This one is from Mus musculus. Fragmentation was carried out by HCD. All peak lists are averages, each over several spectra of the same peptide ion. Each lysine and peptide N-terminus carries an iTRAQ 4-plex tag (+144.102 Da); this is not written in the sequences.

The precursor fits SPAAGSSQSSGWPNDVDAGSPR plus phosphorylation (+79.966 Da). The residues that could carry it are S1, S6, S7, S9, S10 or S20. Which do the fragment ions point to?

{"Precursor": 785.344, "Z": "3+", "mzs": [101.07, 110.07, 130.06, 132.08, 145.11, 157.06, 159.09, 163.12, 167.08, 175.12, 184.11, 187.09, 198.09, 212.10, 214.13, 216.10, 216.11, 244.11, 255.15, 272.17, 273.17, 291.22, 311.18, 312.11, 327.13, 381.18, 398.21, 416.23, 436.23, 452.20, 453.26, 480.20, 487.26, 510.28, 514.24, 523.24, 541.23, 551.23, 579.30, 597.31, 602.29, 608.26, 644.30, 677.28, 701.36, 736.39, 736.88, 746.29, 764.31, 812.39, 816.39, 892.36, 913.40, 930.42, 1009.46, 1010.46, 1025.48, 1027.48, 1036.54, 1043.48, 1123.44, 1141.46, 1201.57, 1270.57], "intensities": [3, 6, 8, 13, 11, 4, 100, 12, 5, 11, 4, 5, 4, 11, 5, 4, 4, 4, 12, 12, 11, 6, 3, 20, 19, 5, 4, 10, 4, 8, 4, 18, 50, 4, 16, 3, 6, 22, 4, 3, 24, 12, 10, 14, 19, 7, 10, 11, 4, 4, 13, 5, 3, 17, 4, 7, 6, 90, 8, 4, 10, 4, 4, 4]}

When tested against b1 at 312.11, b3 at 480.20 and b4 at 551.23, the placement at S1 holds and the placement at S6 does not. The ions b1 at 312.11, b3 at 480.20 and b4 at 551.23 fit S1 and not S7. The ions b1 at 312.11, b3 at 480.20 and b4 at 551.23 fit S1 and not S9. The modified site is S1, giving S[Phospho]PAAGSSQSSGWPNDVDAGSPR.

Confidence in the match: almost certain, 99%
Marked peaks: y1 +R (175.12), y2 +P (272.17), y4 +GS (416.23), y5 +A (487.26), y6 +D (602.29), y7 +V (701.36), y8 +D (816.39), y9 +N (930.42), y10 +P (1027.48), y10 2+ (514.24), y12 +GW (1270.57), b1 +S[Phospho] (312.11), b3 +PA (480.20), b4 +A (551.23), b5 +G (608.26), b11 (1141.46), y2-NH3 (255.15), y9-NH3 (913.40), y10-H2O (1009.46), y10-NH3 (1010.46), b2-H3PO4 (311.18), b4-H3PO4 (453.26), b5-H3PO4 (510.28), b6-H3PO4 (597.31), b6-H2O (677.28), b7-H2O (764.31), b8-H3PO4 (812.39), b8-H2O (892.36), b11-H3PO4 (1043.48), b11-H2O (1123.44), a3 (452.20), a4 (523.24), internal PN-CO (184.11), internal SQ-H2O (198.09), internal PN (212.10), internal SQ (216.10), internal GW-CO (216.11), internal GW (244.11), internal PND (327.13), internal PNDVD (541.23), Q immonium (101.07), W immonium (159.09), cleaved tag (145.11)